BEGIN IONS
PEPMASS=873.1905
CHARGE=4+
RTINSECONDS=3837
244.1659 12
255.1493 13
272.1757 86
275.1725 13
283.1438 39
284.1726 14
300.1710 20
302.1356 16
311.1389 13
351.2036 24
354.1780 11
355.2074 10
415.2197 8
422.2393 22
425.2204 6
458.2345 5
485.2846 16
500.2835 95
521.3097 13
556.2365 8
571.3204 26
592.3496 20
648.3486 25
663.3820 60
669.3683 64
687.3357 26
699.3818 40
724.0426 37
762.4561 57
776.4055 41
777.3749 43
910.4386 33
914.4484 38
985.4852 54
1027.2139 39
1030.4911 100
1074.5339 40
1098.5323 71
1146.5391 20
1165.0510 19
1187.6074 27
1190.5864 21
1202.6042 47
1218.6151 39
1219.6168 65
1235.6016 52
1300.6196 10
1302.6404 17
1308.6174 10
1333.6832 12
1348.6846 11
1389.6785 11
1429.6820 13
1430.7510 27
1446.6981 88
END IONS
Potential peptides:
1) EERESESGGLRPNKQTFNPGDTNALVAAVAFGK [90%]
Modified residues: none | Molecular formula: C149H237N45O52 | Theoretical neutral mass: 3488.7284 Da | Share of listed intensity explained: 26% | Protein: Mediator of RNA polymerase II transcription subunit 8 (Med8, Q9D7W5) | Position in protein: 157-189 | Observed mass: 3488.733 Da
Explained peaks: 351.2036: y3, 422.2393: y4, 521.3097: y5, 556.2365: int. PGDTNA, 592.3496: y6, 663.3820: y7, 687.3357: b18^3, 762.4561: y8, 1030.4911: b18^2, 1098.5323: b20-H2O^2, 1165.0510: b21^2, 1430.7510: y15

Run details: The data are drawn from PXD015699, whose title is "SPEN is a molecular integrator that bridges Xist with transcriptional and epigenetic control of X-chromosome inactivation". The analysed material came from Mus musculus. Recorded for this sample: material: nuclear extract; extract: GFP-trap immunoprecipitate. The sample was digested using trypsin. Mass spectrometer: Q Exactive HF-X. Fragmentation method: HCD.